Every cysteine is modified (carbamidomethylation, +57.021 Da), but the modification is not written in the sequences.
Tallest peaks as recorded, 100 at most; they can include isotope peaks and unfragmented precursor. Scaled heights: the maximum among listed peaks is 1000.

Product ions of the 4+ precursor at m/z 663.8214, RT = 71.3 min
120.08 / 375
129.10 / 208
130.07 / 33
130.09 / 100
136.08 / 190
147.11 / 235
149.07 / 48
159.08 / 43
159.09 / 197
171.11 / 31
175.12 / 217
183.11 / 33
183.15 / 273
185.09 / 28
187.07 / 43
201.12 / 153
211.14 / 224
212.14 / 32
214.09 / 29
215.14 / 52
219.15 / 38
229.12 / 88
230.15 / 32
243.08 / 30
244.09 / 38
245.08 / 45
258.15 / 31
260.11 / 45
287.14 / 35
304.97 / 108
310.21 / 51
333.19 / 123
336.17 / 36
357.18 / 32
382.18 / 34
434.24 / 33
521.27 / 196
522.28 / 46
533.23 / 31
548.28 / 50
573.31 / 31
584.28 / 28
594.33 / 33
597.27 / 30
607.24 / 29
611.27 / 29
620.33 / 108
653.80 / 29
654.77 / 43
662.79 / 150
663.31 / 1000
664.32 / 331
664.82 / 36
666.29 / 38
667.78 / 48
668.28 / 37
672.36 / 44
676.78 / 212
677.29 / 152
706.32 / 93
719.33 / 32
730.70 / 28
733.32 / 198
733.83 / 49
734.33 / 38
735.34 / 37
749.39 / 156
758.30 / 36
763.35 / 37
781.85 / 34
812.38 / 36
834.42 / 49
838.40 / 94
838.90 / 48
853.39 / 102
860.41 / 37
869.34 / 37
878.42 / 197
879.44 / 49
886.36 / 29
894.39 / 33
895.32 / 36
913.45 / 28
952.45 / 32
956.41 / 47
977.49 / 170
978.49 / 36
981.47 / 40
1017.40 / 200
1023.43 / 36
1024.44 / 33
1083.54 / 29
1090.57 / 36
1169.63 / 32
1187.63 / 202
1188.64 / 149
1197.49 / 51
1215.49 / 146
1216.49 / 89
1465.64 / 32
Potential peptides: {"MQNERENDPTHIPLVEEVSTWK": "99%"}
PTMs: none; Theoretical neutral mass: 2651.2650 Da; Precursor error: -3.2 ppm; Share of listed intensity explained: 52%; Bonds covered: 14 of 21
Peaks accounted for: y1-H2O at 129.10, y1-NH3 at 130.09, y1 at 147.11, Imm-W at 159.09, int(IP-CO) at 183.15, int(VE-CO) at 201.12, int(IP) at 211.14, int(VE) at 229.12, b2-NH3 at 243.08, int(NE) at 244.09, b2 at 260.11, int(PLV) at 310.21, y2 at 333.19, int(PTH) at 336.17, y3 at 434.24, y4 at 521.27, y4 isotope at 522.28, y10²⁺ at 594.33, y5 at 620.33, b11-H2O²⁺ at 667.78, b11-H2O²⁺ isotope at 668.28, b11²⁺ at 676.78, b11²⁺ isotope at 677.29, b12²⁺ at 733.32, b12²⁺ isotope at 733.83, b12²⁺ 2nd isotope at 734.33, y6 at 749.39, b13²⁺ at 781.85, b14²⁺ at 838.40, y7-H2O at 860.41, y7 at 878.42, b16²⁺ at 952.45, y8 at 977.49, b8 at 1017.40, y9 at 1090.57, y10-H2O at 1169.63, y10 at 1187.63, y10 isotope at 1188.64, b10-H2O at 1197.49, b10 at 1215.49, b10 isotope at 1216.49, b12 at 1465.64

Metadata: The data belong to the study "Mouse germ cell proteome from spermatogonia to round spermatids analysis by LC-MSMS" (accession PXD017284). Sample species: Mus musculus. The digesting enzyme was trypsin. MS instrument: Q Exactive HF | fragmentation: HCD.